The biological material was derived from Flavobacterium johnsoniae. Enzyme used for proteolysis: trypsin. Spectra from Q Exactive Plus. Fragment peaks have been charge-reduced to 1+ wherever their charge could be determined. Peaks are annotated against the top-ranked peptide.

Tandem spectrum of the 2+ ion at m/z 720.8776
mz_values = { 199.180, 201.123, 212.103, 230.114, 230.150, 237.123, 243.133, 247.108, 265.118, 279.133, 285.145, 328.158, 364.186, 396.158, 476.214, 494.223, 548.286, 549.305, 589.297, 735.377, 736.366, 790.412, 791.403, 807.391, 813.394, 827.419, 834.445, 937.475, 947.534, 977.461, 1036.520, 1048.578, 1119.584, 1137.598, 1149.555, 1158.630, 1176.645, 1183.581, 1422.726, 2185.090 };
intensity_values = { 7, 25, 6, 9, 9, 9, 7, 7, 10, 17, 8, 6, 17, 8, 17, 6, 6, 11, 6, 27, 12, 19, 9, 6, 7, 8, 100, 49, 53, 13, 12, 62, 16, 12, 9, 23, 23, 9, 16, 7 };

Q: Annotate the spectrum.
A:
212.10  int(TQ-H2O)
230.11  int(TQ)
237.12  a2
247.11  b2-H2O
265.12  b2
476.21  b4-H2O
494.22  b4
549.31  y4
589.30  b5-H2O
735.38  y5
834.45  y6
947.53  y7
1048.58  y8
1119.58  b9
1158.63  y9-H2O
1176.65  y9

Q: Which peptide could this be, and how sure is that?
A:
  YTQTIVE(cam)NLFR - good, 90%

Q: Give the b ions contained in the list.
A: b2, b4 and b9.

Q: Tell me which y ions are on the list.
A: y4, y5, y6, y7, y8 and y9.

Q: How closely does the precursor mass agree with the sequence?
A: Referenced to the computed m/z of 720.8777, the error is -0.2 ppm.